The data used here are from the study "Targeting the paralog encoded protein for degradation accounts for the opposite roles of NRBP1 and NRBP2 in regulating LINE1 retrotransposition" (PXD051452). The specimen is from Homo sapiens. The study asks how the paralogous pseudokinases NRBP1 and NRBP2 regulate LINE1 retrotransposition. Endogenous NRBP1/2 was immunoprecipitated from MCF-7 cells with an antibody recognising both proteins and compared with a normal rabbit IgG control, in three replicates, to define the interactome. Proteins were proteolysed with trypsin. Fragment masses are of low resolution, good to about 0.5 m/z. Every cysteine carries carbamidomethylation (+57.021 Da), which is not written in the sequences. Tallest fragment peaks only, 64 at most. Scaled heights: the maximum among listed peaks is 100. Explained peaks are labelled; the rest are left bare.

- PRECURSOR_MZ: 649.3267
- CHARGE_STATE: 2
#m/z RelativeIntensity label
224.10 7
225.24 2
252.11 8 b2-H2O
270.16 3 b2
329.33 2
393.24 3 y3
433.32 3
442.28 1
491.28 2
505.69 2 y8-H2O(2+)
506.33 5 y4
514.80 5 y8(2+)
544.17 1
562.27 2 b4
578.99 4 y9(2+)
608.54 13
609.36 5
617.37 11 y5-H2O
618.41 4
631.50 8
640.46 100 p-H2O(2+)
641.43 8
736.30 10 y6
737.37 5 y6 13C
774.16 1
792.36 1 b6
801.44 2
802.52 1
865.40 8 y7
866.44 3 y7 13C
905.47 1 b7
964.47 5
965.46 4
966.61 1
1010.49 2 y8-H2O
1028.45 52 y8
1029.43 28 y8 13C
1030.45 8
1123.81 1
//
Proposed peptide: [Acetyl]-VKYETELAM[Oxidation]R - very likely
PTMs: acetylation on the N-terminus and oxidation on M9 | Molecular formula: C56H92N14O19S | Calculated monoisotopic mass: 1296.6384 Da | Precursor mass error: +0.4 ppm | Stretches of unproven order: T5-E6, A8-R10